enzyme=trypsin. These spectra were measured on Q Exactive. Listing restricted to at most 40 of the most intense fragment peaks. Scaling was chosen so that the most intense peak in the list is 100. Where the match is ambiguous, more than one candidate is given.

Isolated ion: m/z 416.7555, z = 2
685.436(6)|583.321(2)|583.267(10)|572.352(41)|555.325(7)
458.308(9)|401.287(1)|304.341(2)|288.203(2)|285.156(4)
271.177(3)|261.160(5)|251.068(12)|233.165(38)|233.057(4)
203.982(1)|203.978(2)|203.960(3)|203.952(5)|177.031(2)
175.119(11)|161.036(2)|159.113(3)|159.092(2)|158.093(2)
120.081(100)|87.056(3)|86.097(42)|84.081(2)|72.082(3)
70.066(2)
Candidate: FLNGLLR
How sure: 0.40
Alternatives: FINGILR - 0.40; FLNVALR - 0.20
Observed mass: 831.496 Da
Ion assignments, assuming the first:
- 86.097: Imm-L/I
- 87.056: Imm-N
- 120.081: Imm-F
- 158.093: y1-NH3
- 175.119: y1
- 233.165: a2
- 261.160: b2
- 271.177: y2-NH3
- 285.156: int. LNG
- 288.203: y2
- 401.287: y3
- 458.308: y4
- 555.325: y5-NH3
- 572.352: y5
- 685.436: y6